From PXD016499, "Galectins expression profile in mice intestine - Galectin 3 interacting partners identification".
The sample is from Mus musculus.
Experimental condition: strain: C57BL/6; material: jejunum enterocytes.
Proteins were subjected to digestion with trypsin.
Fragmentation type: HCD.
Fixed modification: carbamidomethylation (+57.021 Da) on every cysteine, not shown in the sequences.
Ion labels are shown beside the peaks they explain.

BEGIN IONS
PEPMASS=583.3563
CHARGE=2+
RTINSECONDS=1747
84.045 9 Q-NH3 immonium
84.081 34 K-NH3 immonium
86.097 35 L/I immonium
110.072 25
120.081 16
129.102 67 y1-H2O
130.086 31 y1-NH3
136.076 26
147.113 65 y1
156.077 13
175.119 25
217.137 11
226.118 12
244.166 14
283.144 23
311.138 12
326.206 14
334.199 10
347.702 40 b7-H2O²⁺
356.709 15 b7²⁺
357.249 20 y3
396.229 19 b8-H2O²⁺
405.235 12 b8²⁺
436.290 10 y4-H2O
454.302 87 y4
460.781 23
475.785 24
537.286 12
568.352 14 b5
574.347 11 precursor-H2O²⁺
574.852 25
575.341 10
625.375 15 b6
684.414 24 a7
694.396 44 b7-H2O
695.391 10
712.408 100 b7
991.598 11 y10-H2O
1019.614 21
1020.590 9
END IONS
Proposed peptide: RLVAQGSPPLK (secure, 99%)
Molecular formula: C52H92N16O14
Share of listed intensity explained: 66%
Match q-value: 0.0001
Protein: Peroxisomal bifunctional enzyme (Ehhadh, Q9DBM2)
Position in protein: 695-705
Species: Mus musculus
Residues whose order the peaks leave open: R1-Q5, P9-L10